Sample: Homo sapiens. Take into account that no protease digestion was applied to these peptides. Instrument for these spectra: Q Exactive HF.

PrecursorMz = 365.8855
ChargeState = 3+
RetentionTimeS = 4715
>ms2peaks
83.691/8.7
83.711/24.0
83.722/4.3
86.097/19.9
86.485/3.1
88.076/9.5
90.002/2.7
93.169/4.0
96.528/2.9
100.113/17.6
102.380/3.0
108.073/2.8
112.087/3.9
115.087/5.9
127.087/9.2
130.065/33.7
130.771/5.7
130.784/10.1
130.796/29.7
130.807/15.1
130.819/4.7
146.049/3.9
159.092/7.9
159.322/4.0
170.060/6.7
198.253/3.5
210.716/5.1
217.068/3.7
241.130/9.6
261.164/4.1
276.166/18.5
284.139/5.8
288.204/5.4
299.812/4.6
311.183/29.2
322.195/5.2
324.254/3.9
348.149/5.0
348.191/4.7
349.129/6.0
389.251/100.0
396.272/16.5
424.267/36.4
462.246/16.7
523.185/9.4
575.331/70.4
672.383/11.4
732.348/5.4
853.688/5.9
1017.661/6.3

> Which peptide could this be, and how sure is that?
GPRLPWTRL
Probability: 99%
Close rivals: none found

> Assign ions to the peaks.
86.097 imm(L/I)
112.087 imm(R-NH3)
127.087 a2
159.092 imm(W)
261.164 b5²⁺
284.139 int(PW)
288.204 y2
311.183 b3
389.251 y3
396.272 a4
424.267 b4
575.331 y4
672.383 y5

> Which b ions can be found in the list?
b3, b4 and b5.

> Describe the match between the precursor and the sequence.
Calculated m/z: 365.8856; error: -0.2 ppm.

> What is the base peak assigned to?
Ion: y3. m/z: 389.251. Corresponds to the last 3 residues (TRL), charge 1+.

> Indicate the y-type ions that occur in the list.
y2, y3, y4 and y5.